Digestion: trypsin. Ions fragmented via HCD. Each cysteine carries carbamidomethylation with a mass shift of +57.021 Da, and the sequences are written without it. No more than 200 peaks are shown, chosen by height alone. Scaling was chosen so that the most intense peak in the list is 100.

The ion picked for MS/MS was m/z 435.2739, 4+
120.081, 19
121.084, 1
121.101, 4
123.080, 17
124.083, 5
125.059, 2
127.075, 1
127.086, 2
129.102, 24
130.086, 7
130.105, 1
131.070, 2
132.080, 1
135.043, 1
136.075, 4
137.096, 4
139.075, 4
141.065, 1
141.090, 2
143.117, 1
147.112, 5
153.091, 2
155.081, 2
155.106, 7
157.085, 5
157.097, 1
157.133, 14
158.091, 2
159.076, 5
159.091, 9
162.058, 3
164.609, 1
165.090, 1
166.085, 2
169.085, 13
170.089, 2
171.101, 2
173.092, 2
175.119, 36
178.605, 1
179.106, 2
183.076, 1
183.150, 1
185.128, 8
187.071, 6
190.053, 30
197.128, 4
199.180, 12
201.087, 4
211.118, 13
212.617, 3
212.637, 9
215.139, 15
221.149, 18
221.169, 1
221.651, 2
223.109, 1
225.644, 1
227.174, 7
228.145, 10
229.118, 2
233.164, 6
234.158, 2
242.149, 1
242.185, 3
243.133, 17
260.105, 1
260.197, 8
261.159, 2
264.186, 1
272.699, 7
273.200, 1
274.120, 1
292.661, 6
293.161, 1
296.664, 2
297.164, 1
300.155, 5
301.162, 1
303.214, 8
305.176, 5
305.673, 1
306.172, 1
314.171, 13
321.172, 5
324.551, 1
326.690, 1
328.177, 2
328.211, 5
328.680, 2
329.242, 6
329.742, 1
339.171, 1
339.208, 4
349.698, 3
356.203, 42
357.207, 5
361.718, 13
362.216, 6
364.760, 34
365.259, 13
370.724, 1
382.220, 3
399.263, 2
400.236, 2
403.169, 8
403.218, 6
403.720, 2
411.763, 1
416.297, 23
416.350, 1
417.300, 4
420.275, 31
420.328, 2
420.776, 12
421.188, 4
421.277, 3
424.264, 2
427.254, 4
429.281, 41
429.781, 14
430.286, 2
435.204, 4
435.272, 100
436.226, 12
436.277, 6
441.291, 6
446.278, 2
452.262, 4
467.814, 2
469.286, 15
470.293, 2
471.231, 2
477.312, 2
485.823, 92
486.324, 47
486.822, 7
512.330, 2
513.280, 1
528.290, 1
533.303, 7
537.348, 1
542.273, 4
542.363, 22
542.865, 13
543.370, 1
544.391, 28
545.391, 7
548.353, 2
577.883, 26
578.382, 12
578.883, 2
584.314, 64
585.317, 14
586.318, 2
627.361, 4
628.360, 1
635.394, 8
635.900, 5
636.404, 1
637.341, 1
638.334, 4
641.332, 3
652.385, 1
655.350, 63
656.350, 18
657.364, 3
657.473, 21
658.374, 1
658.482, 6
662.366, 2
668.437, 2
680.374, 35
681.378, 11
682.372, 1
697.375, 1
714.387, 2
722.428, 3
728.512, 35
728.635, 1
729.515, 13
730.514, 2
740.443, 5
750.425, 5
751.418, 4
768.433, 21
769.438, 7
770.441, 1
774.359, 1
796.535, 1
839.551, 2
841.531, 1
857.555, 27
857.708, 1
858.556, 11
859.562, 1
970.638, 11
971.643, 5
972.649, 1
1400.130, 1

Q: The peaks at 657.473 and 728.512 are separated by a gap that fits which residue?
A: A residue mass of 71.037, that of alanine (A), matches the observed gap of 71.039.

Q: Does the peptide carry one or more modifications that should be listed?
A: No modifications to list.

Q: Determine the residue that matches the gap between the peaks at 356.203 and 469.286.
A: The match is leucine or isoleucine (L/I): gap 113.083, residue mass 113.084.

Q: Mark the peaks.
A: int(AL-CO) (157.133); int(DA-CO) (159.076); int(EA-CO) (173.092); y1 (175.119); b3^2 (178.605); int(EA-H2O) (183.076); int(AL) (185.128); int(DA) (187.071); int(LL-CO) (199.180); int(EA) (201.087); b2-NH3 (211.118); int(LE-CO) (215.139); int(LL) (227.174); b2 (228.145); int(LD) (229.118); int(QL) (242.149); int(LK) (242.185); int(LE) (243.133); y4-NH3^2 (264.186); y4^2 (272.699); y4^2 isotope (273.200); b5^2 (292.661); b5^2 isotope (293.161); int(LDA) (300.155); int(LDA) isotope (301.162); y2 (303.214); int(LEA) (314.171); b6^2 (328.177); a3 (328.211); b6^2 isotope (328.680); y5^2 (329.242); y5^2 isotope (329.742); b3 (356.203); b3 isotope (357.207); y6^2 (364.760); y6^2 isotope (365.259); y3 (416.297); y3 isotope (417.300); y7-H2O^2 (420.275); y7-H2O^2 isotope (420.776); y7-H2O^2 2nd isotope (421.277); int(ALLE) (427.254); y7^2 (429.281); y7^2 isotope (429.781); y7^2 2nd isotope (430.286); precursor^4 (435.272); a4 (441.291); b4-NH3 (452.262); b4 (469.286); b4 isotope (470.293); y8-NH3^2 (477.312); y8^2 (485.823); y8^2 isotope (486.324); y8^2 2nd isotope (486.822); int(RQLD) (513.280); y9^2 (542.363); y9^2 isotope (542.865); y9^2 2nd isotope (543.370); y4 (544.391); y4 isotope (545.391); y10^2 (577.883); y10^2 isotope (578.382); y10^2 2nd isotope (578.883); b5 (584.314); b5 isotope (585.317); b5 2nd isotope (586.318); y11^2 (635.394); y11^2 isotope (635.900); y11^2 2nd isotope (636.404); b6-H2O (637.341); b6 (655.350); b6 isotope (656.350); y5 (657.473); y5 isotope (658.482); y6 (728.512); y6 isotope (729.515); y6 2nd isotope (730.514); a7 (740.443); b7-H2O (750.425); b7 (768.433); b7 isotope (769.438); b7 2nd isotope (770.441); y7-H2O (839.551); y7 (857.555); y7 isotope (858.556); y7 2nd isotope (859.562); y8 (970.638); y8 isotope (971.643); y8 2nd isotope (972.649)

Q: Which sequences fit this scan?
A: ARQLDALLEALKLKR (99%)

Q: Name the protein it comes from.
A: Laminin subunit beta-2 (LAMB2, P55268), residues 1660 to 1674.